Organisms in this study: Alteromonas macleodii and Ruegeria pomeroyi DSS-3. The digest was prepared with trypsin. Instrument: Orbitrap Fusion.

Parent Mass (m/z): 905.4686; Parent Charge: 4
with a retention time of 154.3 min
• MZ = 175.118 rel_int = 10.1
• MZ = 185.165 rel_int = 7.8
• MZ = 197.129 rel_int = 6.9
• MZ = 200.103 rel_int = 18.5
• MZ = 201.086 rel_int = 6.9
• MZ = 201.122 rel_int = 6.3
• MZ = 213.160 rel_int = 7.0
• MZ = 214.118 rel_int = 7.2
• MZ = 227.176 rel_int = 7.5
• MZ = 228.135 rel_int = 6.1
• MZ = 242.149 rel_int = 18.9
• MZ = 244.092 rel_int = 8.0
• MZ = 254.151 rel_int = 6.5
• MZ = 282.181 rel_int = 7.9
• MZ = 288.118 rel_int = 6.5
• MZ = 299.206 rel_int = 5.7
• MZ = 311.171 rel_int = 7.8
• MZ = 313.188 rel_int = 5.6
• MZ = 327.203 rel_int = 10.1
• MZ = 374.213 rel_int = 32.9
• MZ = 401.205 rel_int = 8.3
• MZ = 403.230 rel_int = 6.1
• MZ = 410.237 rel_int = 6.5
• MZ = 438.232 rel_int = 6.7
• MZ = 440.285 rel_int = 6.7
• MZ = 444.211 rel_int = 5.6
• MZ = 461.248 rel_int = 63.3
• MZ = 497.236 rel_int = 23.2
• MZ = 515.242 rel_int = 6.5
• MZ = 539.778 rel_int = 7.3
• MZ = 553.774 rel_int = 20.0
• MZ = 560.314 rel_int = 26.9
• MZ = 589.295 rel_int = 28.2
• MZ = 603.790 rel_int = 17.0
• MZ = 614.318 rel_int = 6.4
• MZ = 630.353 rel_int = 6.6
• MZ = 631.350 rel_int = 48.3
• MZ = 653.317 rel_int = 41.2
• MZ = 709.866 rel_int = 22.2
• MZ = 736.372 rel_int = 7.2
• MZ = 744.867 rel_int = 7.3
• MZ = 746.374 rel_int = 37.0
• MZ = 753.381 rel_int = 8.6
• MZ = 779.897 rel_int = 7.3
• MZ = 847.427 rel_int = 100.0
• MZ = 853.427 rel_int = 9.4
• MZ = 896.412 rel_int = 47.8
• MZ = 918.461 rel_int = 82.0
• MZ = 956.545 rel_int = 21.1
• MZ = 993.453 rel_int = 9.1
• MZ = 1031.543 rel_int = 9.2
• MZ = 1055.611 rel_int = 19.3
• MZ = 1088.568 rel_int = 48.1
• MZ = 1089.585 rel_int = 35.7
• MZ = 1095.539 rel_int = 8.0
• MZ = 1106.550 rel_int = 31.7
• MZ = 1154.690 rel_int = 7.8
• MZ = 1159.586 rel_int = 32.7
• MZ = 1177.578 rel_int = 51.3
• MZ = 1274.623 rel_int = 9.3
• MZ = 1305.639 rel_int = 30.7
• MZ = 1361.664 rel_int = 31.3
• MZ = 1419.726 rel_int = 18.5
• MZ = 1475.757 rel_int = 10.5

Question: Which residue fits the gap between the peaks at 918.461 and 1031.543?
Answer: Measured gap 113.082 versus residue mass 113.084: a match to leucine or isoleucine (L/I).

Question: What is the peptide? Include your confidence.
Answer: VLTSGHADDPLAQLSAELGGVLLSDAGLATDAVSGAAR - firm, 99%

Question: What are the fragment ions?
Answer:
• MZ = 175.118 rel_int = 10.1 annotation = y1
• MZ = 185.165 rel_int = 7.8 annotation = a2
• MZ = 197.129 rel_int = 6.9 annotation = ?
• MZ = 200.103 rel_int = 18.5 annotation = int AQ
• MZ = 201.086 rel_int = 6.9 annotation = int AE
• MZ = 201.122 rel_int = 6.3 annotation = int LS
• MZ = 213.160 rel_int = 7.0 annotation = b2
• MZ = 214.118 rel_int = 7.2 annotation = int GGV
• MZ = 227.176 rel_int = 7.5 annotation = int LL
• MZ = 228.135 rel_int = 6.1 annotation = int LGG
• MZ = 242.149 rel_int = 18.9 annotation = ?
• MZ = 244.092 rel_int = 8.0 annotation = int DAG
• MZ = 254.151 rel_int = 6.5 annotation = ?
• MZ = 282.181 rel_int = 7.9 annotation = int PLA
• MZ = 288.118 rel_int = 6.5 annotation = int SAE
• MZ = 299.206 rel_int = 5.7 annotation = ?
• MZ = 311.171 rel_int = 7.8 annotation = ?
• MZ = 313.188 rel_int = 5.6 annotation = int LAQ
• MZ = 327.203 rel_int = 10.1 annotation = int LGGV
• MZ = 374.213 rel_int = 32.9 annotation = y4
• MZ = 401.205 rel_int = 8.3 annotation = int LSAE
• MZ = 403.230 rel_int = 6.1 annotation = ?
• MZ = 410.237 rel_int = 6.5 annotation = int PLAQ
• MZ = 438.232 rel_int = 6.7 annotation = ?
• MZ = 440.285 rel_int = 6.7 annotation = ?
• MZ = 444.211 rel_int = 5.6 annotation = ?
• MZ = 461.248 rel_int = 63.3 annotation = y5
• MZ = 497.236 rel_int = 23.2 annotation = b10 2+
• MZ = 515.242 rel_int = 6.5 annotation = ?
• MZ = 539.778 rel_int = 7.3 annotation = ?
• MZ = 553.774 rel_int = 20.0 annotation = b11 2+
• MZ = 560.314 rel_int = 26.9 annotation = y6
• MZ = 589.295 rel_int = 28.2 annotation = b12 2+
• MZ = 603.790 rel_int = 17.0 annotation = ?
• MZ = 614.318 rel_int = 6.4 annotation = y7-NH3
• MZ = 630.353 rel_int = 6.6 annotation = ?
• MZ = 631.350 rel_int = 48.3 annotation = y7
• MZ = 653.317 rel_int = 41.2 annotation = b13 2+
• MZ = 709.866 rel_int = 22.2 annotation = b14 2+
• MZ = 736.372 rel_int = 7.2 annotation = ?
• MZ = 744.867 rel_int = 7.3 annotation = b15-NH3 2+
• MZ = 746.374 rel_int = 37.0 annotation = y8
• MZ = 753.381 rel_int = 8.6 annotation = b15 2+
• MZ = 779.897 rel_int = 7.3 annotation = b16-H2O 2+
• MZ = 847.427 rel_int = 100.0 annotation = y9
• MZ = 853.427 rel_int = 9.4 annotation = b17 2+
• MZ = 896.412 rel_int = 47.8 annotation = b9
• MZ = 918.461 rel_int = 82.0 annotation = y10
• MZ = 956.545 rel_int = 21.1 annotation = ?
• MZ = 993.453 rel_int = 9.1 annotation = b10
• MZ = 1031.543 rel_int = 9.2 annotation = y11
• MZ = 1055.611 rel_int = 19.3 annotation = ?
• MZ = 1088.568 rel_int = 48.1 annotation = y12
• MZ = 1089.585 rel_int = 35.7 annotation = ?
• MZ = 1095.539 rel_int = 8.0 annotation = ?
• MZ = 1106.550 rel_int = 31.7 annotation = b11
• MZ = 1154.690 rel_int = 7.8 annotation = ?
• MZ = 1159.586 rel_int = 32.7 annotation = y13
• MZ = 1177.578 rel_int = 51.3 annotation = b12
• MZ = 1274.623 rel_int = 9.3 annotation = y14
• MZ = 1305.639 rel_int = 30.7 annotation = b13
• MZ = 1361.664 rel_int = 31.3 annotation = y15
• MZ = 1419.726 rel_int = 18.5 annotation = y30 2+
• MZ = 1475.757 rel_int = 10.5 annotation = ?
Probably co-isolated: AAVQEGVVVGGGVALVQAGK [z=2] - 242.149 is b3, 403.230 is y4, 956.545 is y11, 1055.611 is y12, 1154.690 is y13